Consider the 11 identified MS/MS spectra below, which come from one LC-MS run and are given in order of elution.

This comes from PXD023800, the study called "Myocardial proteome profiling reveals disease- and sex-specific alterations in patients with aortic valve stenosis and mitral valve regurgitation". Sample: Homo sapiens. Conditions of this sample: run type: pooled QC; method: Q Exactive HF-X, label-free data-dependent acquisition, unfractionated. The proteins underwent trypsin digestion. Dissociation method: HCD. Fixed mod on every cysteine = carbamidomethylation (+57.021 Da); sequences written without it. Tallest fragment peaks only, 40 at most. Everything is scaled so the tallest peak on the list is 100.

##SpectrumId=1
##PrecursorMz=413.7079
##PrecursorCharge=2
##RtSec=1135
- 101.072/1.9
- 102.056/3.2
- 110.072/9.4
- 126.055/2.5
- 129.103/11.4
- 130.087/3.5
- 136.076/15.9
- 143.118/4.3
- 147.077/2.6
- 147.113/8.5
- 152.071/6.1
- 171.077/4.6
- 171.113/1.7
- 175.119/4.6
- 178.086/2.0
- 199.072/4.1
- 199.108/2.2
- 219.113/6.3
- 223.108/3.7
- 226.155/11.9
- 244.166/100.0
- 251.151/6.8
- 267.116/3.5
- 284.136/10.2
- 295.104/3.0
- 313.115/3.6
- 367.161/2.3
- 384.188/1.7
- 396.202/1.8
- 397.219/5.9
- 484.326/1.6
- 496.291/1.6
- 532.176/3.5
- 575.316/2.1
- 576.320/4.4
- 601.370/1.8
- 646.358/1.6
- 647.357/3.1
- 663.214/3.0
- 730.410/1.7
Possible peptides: {"ESNVLHQ": "90%"}
PTMs: none | Error: +3.8 ppm
Explained peaks: 101.072 (imm(Q)) | 102.056 (a1) | 110.072 (imm(H)) | 147.077 (y1) | 199.072 (b2-H2O) | 284.136 (y2) | 313.115 (b3-H2O) | 397.219 (y3) | 496.291 (y4)

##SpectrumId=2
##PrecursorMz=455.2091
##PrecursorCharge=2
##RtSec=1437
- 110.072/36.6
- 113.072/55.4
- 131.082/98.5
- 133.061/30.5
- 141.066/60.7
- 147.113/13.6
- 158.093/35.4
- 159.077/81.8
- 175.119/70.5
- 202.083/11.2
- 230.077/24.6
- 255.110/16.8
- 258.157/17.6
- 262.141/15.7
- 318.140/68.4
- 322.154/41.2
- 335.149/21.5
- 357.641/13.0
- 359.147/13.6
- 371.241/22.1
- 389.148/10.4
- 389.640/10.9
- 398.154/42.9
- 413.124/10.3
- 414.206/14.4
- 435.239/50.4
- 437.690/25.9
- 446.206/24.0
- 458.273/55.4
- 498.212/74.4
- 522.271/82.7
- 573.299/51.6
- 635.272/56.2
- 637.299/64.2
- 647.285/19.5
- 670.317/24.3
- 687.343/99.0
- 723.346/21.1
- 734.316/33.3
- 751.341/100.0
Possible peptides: {"GTNDSLM[+15.9949]R": "99%"}
PTMs: oxidation on M7 | Error: +1.6 ppm
Explained peaks: 131.082 (a2) | 141.066 (b2-H2O) | 158.093 (y1-NH3) | 159.077 (b2) | 175.119 (y1) | 202.083 (ND-CO internal) | 230.077 (ND internal) | 255.110 (b3-H2O) | 258.157 (y2-CH4SO) | 322.154 (y2) | 371.241 (y3-CH4SO) | 435.239 (y3) | 446.206 (parent-H2O++) | 458.273 (y4-CH4SO) | 522.271 (y4) | 573.299 (y5-CH4SO) | 637.299 (y5) | 687.343 (y6-CH4SO) | 734.316 (y6-NH3) | 751.341 (y6)

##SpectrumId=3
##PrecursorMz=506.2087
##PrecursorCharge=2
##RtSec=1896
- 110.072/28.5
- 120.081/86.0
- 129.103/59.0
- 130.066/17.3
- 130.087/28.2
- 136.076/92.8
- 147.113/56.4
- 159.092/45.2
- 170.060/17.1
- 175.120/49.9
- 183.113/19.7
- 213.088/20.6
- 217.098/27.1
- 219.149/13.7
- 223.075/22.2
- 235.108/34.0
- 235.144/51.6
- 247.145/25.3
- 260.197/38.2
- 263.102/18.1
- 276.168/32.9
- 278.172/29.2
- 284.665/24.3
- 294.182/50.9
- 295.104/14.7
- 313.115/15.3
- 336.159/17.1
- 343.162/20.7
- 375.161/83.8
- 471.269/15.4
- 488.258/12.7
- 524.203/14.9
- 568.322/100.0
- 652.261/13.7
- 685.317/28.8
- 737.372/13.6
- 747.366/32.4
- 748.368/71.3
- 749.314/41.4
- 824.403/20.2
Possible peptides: {"FDPQDM[+15.9949]DK": "98%"}
PTMs: oxidation on M6 | Error: +1.3 ppm
Explained peaks: 120.081 (imm(F)) | 129.103 (y1-H2O) | 130.087 (y1-NH3) | 147.113 (y1) | 235.108 (a2) | 263.102 (b2) | 343.162 (y6-CH4SO++) | 375.161 (y6++) | 524.203 (y4) | 652.261 (y5) | 685.317 (y6-CH4SO) | 749.314 (y6)

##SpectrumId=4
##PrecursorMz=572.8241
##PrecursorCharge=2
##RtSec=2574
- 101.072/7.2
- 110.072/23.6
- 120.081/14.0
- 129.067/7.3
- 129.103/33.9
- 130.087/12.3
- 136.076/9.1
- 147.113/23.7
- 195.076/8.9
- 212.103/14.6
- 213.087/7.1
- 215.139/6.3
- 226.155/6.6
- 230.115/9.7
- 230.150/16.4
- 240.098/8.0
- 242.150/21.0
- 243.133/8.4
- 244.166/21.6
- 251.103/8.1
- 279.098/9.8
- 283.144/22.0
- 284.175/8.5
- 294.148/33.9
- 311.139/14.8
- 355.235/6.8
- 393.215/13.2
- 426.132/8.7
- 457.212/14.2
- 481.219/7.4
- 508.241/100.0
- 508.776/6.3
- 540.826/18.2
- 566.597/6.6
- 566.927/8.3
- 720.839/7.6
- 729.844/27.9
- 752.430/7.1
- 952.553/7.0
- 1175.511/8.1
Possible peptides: {"KPLNALDVM[+15.9949]K": "99%"}
PTMs: oxidation on M9 | Error: +1.3 ppm
Explained peaks: 129.103 (y1-H2O) | 130.087 (y1-NH3) | 147.113 (y1) | 226.155 (b2) | 230.150 (y2-CH4SO) | 294.148 (y2) | 393.215 (y3) | 508.241 (y4) | 508.776 (y9++) | 540.826 (parent-CH4SO++) | 752.430 (b7)

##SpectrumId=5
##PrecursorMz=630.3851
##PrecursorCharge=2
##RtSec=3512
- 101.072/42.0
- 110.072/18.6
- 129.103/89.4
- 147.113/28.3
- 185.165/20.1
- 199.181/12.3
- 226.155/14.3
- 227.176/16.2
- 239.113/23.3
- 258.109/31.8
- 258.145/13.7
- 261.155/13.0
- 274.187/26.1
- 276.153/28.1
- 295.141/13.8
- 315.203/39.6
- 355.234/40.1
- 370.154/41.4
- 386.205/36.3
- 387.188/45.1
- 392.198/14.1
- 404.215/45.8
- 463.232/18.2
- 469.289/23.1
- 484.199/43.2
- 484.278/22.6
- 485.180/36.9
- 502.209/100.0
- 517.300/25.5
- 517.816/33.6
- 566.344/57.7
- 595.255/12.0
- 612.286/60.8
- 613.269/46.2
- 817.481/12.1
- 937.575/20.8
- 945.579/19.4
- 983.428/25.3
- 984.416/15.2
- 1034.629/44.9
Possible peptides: {"KPPPPTTLIPAK": "90%"}
PTMs: none | Error: -7.3 ppm
Explained peaks: 129.103 (y1-H2O) | 147.113 (y1) | 226.155 (b2) | 315.203 (y3) | 469.289 (y9++) | 517.816 (y10++) | 566.344 (y11++) | 937.575 (y9) | 945.579 (b9) | 1034.629 (y10)

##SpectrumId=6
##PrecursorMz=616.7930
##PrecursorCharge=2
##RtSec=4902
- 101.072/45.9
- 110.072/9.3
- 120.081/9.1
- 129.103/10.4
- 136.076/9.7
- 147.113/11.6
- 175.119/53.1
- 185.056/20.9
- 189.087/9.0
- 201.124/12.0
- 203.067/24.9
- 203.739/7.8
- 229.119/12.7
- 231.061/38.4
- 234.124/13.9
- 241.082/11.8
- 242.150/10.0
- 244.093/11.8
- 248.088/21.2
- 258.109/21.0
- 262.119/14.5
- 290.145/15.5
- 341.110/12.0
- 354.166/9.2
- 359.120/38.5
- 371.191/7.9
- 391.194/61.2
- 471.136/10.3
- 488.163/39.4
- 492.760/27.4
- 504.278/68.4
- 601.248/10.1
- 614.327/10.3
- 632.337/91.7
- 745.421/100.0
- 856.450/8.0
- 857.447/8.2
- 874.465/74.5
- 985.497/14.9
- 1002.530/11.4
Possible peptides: {"DDQELQITDR": "99%"}
PTMs: none | Error: +2.7 ppm
Explained peaks: 101.072 (imm(Q)) | 175.119 (y1) | 203.067 (a2) | 231.061 (b2) | 242.150 (LQ internal) | 244.093 (DQ internal) | 258.109 (QE internal) | 290.145 (y2) | 341.110 (b3-H2O) | 359.120 (b3) | 371.191 (QEL internal) | 391.194 (y3) | 471.136 (b4-NH3) | 488.163 (b4) | 492.760 (y8-H2O++) | 504.278 (y4) | 601.248 (b5) | 614.327 (y5-H2O) | 632.337 (y5) | 745.421 (y6) | 856.450 (y7-H2O) | 857.447 (y7-H2O isotope) | 874.465 (y7) | 985.497 (y8-NH3) | 1002.530 (y8)

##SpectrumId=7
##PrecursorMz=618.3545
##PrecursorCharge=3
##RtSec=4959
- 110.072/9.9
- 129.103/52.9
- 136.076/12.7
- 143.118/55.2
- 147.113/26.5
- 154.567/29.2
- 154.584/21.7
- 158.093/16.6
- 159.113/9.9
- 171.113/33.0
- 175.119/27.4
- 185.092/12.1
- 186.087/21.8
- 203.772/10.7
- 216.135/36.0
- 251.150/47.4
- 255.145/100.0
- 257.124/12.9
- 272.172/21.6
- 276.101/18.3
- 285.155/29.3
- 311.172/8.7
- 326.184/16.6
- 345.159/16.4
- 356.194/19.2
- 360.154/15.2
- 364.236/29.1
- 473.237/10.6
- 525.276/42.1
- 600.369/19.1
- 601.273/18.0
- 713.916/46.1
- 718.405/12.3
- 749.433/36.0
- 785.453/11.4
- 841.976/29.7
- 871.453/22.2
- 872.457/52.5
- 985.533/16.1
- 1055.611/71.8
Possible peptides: {"AVNAAGVSKPSATVGPVTVK": "90%"}
PTMs: none | Error: -0.1 ppm
Explained peaks: 129.103 (y1-H2O) | 143.118 (a2) | 147.113 (y1) | 171.113 (b2) | 257.124 (NAA internal) | 285.155 (b3) | 356.194 (b4) | 600.369 (y6) | 713.916 (y15++) | 749.433 (y16++) | 841.976 (y18++) | 1055.611 (y11)

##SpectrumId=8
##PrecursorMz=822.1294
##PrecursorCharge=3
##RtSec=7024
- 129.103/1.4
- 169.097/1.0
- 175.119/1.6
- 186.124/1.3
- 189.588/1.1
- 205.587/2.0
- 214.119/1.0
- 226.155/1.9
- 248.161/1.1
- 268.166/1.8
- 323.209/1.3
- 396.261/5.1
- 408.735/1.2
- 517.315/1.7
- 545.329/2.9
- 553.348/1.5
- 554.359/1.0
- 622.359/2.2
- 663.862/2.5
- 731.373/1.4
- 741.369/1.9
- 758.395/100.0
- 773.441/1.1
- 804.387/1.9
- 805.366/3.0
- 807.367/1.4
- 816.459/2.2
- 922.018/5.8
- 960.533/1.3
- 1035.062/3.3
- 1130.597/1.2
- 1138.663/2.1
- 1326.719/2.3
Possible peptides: {"KPAVPEPPPPKPVEEVEVPTVTK": "90%"}
PTMs: none | Error: +1.6 ppm
Explained peaks: 129.103 (y1-H2O) | 226.155 (b2) | 248.161 (y2) | 268.166 (PAV internal) | 323.209 (PPK internal) | 396.261 (b4) | 408.735 (b8++) | 517.315 (PPPPK internal) | 545.329 (y5) | 622.359 (b6) | 663.862 (y12++) | 773.441 (y7) | 816.459 (b8) | 922.018 (y17++) | 960.533 (b18++) | 1035.062 (y19++) | 1130.597 (y10) | 1138.663 (b11) | 1326.719 (y12)

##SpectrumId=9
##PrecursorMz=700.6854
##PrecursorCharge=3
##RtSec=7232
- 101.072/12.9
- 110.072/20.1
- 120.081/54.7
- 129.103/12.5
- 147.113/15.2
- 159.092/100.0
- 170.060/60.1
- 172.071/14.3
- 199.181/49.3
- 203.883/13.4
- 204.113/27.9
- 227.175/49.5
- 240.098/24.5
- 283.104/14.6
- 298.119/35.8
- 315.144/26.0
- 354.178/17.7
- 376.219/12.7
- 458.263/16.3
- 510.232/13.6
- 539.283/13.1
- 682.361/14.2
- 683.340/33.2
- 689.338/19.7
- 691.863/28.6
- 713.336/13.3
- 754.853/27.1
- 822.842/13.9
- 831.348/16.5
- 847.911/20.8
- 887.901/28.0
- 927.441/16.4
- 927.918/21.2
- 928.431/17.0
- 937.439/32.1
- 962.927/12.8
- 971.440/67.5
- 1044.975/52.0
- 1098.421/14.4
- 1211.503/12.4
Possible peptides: {"ILVIQNAHLEDAGNYNCR": "90%"}
PTMs: only the fixed ones | Error: +6.0 ppm
Explained peaks: 101.072 (imm(Q)) | 110.072 (imm(H)) | 199.181 (a2) | 227.175 (b2) | 298.119 (y4-NH3++) | 822.842 (y14-NH3++) | 831.348 (y14++) | 887.901 (y15++) | 928.431 (y16-H2O++) | 937.439 (y16++) | 1098.421 (y9) | 1211.503 (y10)
Apparently also in the isolation window: WQQGNVFSCSVMHEALHNHYTQK, charge 4, m/z 701.07; its peaks: 147.113 (y1) | 315.144 (b2) | 376.219 (y3) | 539.283 (y4) | 713.336 (b6) | 927.441 (y7)

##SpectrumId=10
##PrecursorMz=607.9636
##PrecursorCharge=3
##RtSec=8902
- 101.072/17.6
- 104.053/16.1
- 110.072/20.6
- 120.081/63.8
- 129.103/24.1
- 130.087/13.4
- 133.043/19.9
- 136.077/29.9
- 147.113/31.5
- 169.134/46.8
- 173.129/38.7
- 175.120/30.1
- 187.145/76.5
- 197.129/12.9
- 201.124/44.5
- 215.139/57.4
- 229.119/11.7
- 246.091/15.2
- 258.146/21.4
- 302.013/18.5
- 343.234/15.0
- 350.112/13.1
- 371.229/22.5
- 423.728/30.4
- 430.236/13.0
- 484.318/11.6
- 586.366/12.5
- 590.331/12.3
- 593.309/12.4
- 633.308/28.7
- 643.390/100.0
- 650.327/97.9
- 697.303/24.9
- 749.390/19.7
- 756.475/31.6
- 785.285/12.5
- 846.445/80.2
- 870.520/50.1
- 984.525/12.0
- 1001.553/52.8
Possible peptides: {"SLGLICDGCPVGYTGPR": "90%"}
PTMs: only the fixed ones | Error: +7.7 ppm
Explained peaks: 133.043 (imm(C(cam))) | 136.077 (imm(Y)) | 173.129 (a2) | 175.120 (y1) | 201.124 (b2) | 258.146 (b3) | 343.234 (a4) | 371.229 (b4) | 423.728 (y8++) | 430.236 (y4) | 484.318 (b5) | 593.309 (y5) | 633.308 (y6-NH3) | 650.327 (y6) | 749.390 (y7) | 846.445 (y8)
Apparently also in the isolation window: TLMNLGGLAVAR, charge 2, m/z 608.35; its peaks: 215.139 (b2) | 586.366 (y6) | 643.390 (y7) | 756.475 (y8) | 870.520 (y9) | 1001.553 (y10)

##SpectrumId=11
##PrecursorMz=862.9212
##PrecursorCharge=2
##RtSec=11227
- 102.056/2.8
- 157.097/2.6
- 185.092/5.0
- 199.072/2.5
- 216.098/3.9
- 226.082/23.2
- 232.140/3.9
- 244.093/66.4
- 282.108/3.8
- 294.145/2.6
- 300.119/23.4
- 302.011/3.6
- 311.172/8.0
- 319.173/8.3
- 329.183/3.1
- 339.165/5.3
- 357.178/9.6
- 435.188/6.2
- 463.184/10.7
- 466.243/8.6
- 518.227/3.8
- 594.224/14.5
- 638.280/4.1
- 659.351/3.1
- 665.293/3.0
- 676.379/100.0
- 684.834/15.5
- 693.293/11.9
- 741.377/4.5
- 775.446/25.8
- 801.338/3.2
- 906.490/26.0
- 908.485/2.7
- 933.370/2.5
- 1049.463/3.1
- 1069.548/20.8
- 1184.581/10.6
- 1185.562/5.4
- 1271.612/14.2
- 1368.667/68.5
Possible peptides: {"ENLPSDYMVPIFSGR": "99%"}
PTMs: none | Error: +2.3 ppm
Explained peaks: 102.056 (a1) | 157.097 (PS-CO internal) | 185.092 (PS internal) | 216.098 (a2) | 226.082 (b2-H2O) | 232.140 (y2) | 244.093 (b2) | 282.108 (PSD-H2O internal) | 300.119 (PSD internal) | 319.173 (y3) | 329.183 (a3) | 339.165 (b3-H2O) | 357.178 (b3) | 463.184 (PSDY internal) | 466.243 (y4) | 594.224 (PSDYM internal) | 638.280 (b6-H2O) | 659.351 (y6-NH3) | 676.379 (y6) | 684.834 (y12++) | 693.293 (PSDYMV internal) | 741.377 (y13++) | 775.446 (y7) | 801.338 (b7-H2O) | 906.490 (y8) | 933.370 (b8-NH3) | 1049.463 (b9) | 1069.548 (y9) | 1184.581 (y10) | 1271.612 (y11) | 1368.667 (y12)